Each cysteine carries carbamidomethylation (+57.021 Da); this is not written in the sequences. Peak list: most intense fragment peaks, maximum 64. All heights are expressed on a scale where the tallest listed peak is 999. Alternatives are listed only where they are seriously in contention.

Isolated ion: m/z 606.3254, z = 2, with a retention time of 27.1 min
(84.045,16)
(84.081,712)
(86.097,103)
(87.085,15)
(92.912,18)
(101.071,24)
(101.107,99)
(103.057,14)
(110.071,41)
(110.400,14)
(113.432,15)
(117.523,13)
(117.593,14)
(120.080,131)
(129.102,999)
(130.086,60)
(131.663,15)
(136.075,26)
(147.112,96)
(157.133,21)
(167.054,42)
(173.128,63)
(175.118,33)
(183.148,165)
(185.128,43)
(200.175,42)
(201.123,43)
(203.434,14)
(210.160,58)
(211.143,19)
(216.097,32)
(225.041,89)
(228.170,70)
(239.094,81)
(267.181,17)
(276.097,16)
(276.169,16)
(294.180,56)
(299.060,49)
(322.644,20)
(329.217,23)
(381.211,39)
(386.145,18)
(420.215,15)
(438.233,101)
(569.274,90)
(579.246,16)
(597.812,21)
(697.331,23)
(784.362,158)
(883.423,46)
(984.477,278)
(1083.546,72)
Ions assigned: 147.112 y1+ +K, 294.180 y2+ +F, 381.211 y3+ +S, 438.233 y4+ +G, 569.274 y5+ +M, 697.331 y6+ +Q, 784.362 y7+ +S, 883.423 y8+ +V, 984.477 y9+ +T, 1083.546 y10+ +V, 228.170 b2+ +KV, 329.217 b3+ +T, 129.102 y1-H2O+, 130.086 y1-NH3+, 276.169 y2-H2O+, 210.160 b2-H2O+, 211.143 b2-NH3+, 101.107 a1+, 200.175 a2+, 597.812 precursor-NH3++, 84.045 imm. Q-NH3, 84.081 imm. K-NH3, 101.071 imm. Q, 120.080 imm. F
Ranked matches:
  KVTVSQMGSFK | 99%
Precursor mass error: -1.4 ppm; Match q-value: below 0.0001; Residues the ladder does not order: none

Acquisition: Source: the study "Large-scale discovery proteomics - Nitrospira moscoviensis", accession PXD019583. The sample under study is from Nitrospira moscoviensis. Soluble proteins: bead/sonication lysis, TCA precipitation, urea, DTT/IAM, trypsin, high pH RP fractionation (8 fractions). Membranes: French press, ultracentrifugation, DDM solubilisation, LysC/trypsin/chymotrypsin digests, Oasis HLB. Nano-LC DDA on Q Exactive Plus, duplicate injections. Sample details: run type: fraction series; strain: M-1; genome: NZ_CP011801.1; material: cells; medium: NOB mineral salts medium with nitrite; setting: membrane bioreactor, steady state; extract: soluble protein fraction, high pH reversed-phase fractionated; fraction: high pH fraction 8. Peptides were generated by digestion with trypsin.